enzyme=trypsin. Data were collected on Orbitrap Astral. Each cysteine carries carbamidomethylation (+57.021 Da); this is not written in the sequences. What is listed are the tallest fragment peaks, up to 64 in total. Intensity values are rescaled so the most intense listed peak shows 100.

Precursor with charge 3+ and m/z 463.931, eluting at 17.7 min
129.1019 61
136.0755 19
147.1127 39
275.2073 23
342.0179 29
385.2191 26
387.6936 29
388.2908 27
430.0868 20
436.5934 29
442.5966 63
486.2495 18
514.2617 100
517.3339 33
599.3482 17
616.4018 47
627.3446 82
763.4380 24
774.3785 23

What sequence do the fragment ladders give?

Taking the precursor at m/z 463.931 with its charge of 3+, we get a neutral mass of 1388.771 Da.

y series, C-terminal end first, starting from the mass of water plus a proton (19.018):
y1 147.1127: +128.0949 = K
y2 275.2073: +128.0946 = K
y3 388.2908: +113.0835 = L/I
y4 517.3339: +129.0431 = E
y5 616.4018: +99.0679 = V
y6 763.4380: +147.0362 = M(+15.99)
Final y -> MH+: 626.34 = an open gap

b-ion ladder, read starting at the N-terminus, from a single proton (1.007):
b 385.2191: +384.2118 = an open gap
b 514.2617: +129.0426 = E
b 627.3446: +113.0829 = L/I
b 774.3785: +147.0339 = M(+15.99)

The steps fix [384.2118 Da]ELM[+15.9949]VELKK, where a mass stands for residues that they leave open. L is written for L/I.

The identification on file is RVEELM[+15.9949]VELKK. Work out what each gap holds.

384.2118 = RVE (calculated 384.212)
Calculated mass 1388.770 Da; observed 1388.771 Da.

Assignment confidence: 0.99
Peak assignments: 129.1019 is y1-H2O, 147.1127 is y1, 275.2073 is y2, 385.2191 is b3, 387.6936 is b6++, 388.2908 is y3, 442.5966 is parent-CH4SO+++, 514.2617 is b4, 517.3339 is y4, 599.3482 is a5, 616.4018 is y5, 627.3446 is b5, 763.4380 is y6, 774.3785 is b6